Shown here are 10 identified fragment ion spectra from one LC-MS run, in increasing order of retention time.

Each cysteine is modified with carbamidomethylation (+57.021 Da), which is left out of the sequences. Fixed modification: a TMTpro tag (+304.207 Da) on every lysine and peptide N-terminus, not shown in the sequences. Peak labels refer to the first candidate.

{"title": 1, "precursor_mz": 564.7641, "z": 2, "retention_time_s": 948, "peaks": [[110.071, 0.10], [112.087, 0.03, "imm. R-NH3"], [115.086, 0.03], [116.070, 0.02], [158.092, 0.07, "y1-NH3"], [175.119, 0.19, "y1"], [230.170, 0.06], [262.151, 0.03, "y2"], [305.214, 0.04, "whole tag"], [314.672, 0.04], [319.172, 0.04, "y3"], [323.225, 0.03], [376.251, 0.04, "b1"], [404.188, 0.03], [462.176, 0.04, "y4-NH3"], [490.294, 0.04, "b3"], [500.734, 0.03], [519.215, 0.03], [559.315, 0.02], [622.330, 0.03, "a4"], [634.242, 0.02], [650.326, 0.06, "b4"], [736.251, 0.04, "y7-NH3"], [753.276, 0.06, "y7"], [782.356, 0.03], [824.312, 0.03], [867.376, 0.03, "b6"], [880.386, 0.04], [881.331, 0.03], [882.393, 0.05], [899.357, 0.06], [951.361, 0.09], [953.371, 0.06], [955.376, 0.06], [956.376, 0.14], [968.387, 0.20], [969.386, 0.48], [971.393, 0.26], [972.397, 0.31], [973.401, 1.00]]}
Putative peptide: AGGCCGSR
How sure: 99%
Modified residues: only the fixed ones; Calculated mass: 1127.5137 Da; Intensity explained: 19%

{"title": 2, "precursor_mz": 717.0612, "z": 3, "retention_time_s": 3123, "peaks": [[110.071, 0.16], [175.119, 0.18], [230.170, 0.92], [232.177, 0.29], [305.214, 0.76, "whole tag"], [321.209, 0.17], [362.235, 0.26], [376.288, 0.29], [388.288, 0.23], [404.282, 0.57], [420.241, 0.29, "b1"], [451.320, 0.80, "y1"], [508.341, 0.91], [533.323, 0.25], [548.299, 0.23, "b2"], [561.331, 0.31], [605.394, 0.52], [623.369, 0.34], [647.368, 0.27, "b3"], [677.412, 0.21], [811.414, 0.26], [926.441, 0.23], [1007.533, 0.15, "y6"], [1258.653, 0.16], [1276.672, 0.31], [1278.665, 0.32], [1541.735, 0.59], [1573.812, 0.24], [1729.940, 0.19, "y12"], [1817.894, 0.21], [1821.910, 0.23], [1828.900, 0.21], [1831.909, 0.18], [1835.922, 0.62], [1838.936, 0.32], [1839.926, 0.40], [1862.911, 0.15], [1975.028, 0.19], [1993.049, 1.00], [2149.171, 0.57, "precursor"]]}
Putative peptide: DQVLRPEPEQSDK
How sure: 90%
Modified residues: only the fixed ones; Calculated mass: 2148.1672 Da; Intensity explained: 23%

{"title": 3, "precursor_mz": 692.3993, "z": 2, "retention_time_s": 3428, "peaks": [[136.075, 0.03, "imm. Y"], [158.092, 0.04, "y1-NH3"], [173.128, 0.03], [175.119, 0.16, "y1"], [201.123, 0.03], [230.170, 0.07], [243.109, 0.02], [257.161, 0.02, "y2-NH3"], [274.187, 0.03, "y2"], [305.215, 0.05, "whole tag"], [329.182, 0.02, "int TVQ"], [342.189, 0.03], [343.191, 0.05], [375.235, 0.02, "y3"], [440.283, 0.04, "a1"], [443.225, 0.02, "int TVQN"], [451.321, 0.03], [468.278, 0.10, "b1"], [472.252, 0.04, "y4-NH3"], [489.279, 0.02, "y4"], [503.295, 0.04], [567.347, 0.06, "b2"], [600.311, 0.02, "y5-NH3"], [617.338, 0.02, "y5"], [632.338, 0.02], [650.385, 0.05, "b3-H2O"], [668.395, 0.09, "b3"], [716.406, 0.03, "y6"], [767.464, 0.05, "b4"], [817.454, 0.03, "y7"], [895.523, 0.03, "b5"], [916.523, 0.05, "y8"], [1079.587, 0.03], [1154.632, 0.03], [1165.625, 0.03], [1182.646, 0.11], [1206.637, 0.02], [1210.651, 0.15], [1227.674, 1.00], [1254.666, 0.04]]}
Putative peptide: YVTVQNTVR
How sure: 99%
Modified residues: only the fixed ones; Calculated mass: 1382.7843 Da; Intensity explained: 37%

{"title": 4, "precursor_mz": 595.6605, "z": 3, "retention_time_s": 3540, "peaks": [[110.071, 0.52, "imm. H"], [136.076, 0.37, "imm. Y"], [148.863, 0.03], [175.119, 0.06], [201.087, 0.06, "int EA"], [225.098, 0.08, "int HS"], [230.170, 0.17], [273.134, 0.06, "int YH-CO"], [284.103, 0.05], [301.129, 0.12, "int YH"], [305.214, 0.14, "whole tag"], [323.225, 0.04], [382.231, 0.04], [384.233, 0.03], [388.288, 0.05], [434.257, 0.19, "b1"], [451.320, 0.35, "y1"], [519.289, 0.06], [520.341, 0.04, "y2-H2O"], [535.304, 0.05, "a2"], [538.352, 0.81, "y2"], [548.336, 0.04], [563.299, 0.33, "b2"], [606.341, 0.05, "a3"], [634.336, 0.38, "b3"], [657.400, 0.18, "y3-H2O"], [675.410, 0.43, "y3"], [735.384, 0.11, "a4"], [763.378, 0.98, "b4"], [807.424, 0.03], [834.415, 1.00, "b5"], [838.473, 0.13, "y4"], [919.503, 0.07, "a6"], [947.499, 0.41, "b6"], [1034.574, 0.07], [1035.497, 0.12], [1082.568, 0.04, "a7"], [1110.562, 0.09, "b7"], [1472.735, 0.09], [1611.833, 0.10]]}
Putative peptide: EEAEALYHSK
How sure: 99%
Modified residues: only the fixed ones; Calculated mass: 1783.9602 Da; Intensity explained: 88%

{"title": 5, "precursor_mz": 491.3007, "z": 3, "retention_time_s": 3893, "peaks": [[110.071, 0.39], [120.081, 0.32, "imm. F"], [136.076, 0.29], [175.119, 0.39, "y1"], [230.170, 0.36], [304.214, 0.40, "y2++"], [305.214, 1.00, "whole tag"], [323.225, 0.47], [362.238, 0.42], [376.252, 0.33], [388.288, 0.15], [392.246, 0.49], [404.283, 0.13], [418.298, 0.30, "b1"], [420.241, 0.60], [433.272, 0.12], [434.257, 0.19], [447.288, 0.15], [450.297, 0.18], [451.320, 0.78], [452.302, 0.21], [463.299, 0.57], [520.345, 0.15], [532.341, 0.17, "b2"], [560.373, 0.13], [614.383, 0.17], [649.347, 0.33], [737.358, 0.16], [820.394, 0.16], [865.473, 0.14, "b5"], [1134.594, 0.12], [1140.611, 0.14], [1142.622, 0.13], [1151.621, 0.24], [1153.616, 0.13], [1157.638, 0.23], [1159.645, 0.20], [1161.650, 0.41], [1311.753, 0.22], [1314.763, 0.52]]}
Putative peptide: LNAFDKR
How sure: 90%
Modified residues: only the fixed ones; Calculated mass: 1470.8804 Da; Intensity explained: 23%

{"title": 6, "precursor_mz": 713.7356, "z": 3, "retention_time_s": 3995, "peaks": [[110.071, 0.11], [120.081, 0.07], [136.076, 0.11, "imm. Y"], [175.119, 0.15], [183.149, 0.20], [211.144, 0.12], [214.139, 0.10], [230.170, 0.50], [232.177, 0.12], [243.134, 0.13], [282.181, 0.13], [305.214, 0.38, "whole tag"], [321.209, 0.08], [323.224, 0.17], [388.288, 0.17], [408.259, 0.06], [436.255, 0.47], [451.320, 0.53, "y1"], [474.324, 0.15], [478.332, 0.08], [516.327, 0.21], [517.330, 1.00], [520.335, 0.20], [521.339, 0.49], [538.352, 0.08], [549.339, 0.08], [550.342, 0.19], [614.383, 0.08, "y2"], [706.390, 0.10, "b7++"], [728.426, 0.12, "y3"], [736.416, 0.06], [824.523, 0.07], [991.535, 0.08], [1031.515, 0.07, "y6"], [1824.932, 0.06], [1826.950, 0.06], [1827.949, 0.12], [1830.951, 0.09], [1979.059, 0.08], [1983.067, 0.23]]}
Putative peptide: KLEEGMDNYK
How sure: 90%
Modified residues: only the fixed ones; Calculated mass: 2138.1863 Da; Intensity explained: 19%

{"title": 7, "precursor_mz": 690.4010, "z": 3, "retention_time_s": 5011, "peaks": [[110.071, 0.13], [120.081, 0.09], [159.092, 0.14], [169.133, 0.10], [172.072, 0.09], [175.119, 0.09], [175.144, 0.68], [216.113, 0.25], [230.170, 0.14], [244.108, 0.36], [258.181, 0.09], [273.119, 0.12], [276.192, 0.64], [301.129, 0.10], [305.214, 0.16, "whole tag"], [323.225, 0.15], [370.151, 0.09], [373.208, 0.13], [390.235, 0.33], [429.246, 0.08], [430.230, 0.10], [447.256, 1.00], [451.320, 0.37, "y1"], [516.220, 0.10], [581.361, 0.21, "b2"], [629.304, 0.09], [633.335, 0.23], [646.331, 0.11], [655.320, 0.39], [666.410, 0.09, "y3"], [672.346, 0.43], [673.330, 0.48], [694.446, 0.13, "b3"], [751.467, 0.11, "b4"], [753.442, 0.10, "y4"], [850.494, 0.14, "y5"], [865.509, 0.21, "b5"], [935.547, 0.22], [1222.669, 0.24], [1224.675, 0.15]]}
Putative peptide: YLLGNAPVSPSSQK
How sure: 99%
Modified residues: only the fixed ones; Calculated mass: 2068.1814 Da; Intensity explained: 17%

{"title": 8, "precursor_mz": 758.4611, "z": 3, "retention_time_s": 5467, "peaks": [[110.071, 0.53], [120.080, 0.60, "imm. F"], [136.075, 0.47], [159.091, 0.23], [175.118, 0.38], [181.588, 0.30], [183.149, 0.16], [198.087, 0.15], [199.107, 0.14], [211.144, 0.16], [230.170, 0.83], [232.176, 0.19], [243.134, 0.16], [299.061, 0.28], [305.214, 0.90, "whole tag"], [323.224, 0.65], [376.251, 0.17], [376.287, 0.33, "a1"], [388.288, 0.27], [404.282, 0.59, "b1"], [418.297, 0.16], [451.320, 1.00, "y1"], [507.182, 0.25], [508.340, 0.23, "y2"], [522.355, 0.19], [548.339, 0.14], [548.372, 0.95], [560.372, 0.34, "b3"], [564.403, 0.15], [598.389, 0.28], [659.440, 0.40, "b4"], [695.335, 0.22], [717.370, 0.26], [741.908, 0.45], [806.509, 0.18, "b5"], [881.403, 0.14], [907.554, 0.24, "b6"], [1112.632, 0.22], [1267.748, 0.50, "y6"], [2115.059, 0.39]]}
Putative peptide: VVGVFTVPDKDGK
How sure: 99%
Modified residues: only the fixed ones; Calculated mass: 2272.3613 Da; Intensity explained: 37%

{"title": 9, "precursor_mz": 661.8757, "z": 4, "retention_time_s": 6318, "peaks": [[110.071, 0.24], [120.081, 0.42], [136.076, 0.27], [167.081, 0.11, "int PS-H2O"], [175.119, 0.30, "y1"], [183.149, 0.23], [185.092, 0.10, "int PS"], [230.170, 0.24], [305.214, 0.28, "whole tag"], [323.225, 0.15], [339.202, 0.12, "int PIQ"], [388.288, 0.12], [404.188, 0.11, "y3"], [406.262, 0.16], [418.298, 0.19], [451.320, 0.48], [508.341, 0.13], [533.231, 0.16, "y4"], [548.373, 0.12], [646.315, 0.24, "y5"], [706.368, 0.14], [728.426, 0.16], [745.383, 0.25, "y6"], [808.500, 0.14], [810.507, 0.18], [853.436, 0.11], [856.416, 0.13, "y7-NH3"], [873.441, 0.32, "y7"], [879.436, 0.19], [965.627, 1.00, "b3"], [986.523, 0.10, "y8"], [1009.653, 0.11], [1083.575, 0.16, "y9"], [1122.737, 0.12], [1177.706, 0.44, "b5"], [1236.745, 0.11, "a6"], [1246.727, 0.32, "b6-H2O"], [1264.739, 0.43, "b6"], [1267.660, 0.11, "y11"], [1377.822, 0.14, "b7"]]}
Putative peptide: KLDPDSIPSPIQVIENDR
How sure: 99%
Modified residues: only the fixed ones; Calculated mass: 2643.4729 Da; Intensity explained: 56%

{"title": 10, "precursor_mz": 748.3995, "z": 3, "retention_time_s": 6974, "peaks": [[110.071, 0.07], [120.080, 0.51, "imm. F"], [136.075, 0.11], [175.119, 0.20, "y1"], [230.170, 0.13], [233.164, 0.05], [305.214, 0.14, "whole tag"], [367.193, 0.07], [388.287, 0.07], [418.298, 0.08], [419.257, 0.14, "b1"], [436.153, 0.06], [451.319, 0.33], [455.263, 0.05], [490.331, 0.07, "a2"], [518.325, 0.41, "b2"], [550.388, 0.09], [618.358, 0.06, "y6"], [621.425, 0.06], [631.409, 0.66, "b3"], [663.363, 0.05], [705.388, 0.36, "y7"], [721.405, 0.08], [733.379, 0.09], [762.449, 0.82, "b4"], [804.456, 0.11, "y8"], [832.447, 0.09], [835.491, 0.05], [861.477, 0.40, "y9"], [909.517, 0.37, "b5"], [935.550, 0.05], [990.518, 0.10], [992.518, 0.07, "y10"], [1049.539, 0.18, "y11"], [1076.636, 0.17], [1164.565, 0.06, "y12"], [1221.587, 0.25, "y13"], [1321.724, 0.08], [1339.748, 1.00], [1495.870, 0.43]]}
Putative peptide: NVIMFLGDGMGVSTVTAAR
How sure: 99%
Modified residues: only the fixed ones; Calculated mass: 2242.1774 Da; Intensity explained: 59%

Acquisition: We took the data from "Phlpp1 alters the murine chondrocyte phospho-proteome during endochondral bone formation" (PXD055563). Taxonomy: Mus musculus. The sample: material: chondrocytes; extract: total protein (unenriched); fraction: 06. Digestion enzyme: trypsin. The instrument in this experiment was Orbitrap Fusion Lumos.